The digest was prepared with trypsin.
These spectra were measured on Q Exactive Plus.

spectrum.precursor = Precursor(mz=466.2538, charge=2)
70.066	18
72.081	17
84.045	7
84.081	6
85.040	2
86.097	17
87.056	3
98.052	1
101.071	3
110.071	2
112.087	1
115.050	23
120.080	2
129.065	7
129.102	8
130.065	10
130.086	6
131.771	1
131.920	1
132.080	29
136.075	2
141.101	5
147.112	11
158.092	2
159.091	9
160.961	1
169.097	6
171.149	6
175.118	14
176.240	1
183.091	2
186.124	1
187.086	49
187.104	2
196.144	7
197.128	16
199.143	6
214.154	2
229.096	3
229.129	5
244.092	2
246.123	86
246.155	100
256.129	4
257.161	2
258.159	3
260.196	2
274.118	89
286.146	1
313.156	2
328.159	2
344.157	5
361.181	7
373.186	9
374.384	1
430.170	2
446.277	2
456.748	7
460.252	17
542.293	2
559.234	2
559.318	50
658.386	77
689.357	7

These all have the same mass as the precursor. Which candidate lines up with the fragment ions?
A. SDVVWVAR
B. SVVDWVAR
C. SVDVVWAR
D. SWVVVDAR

SWVVVDAR, candidate D. Matched b and y ion counts: 2 for A, 3 for B, 3 for C and 8 for D.

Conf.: 0.99
Annotation: 72.081 is immonium V; 112.087 is immonium R-NH3; 158.092 is y1-NH3; 159.091 is immonium W; 171.149 is int. VV-CO; 175.118 is y1; 199.143 is int. VV; 229.129 is y2-NH3; 246.123 is a2; 246.155 is y2; 274.118 is b2; 344.157 is y3-NH3; 361.181 is y3; 373.186 is b3; 460.252 is y4; 542.293 is y5-NH3; 559.318 is y5; 658.386 is y6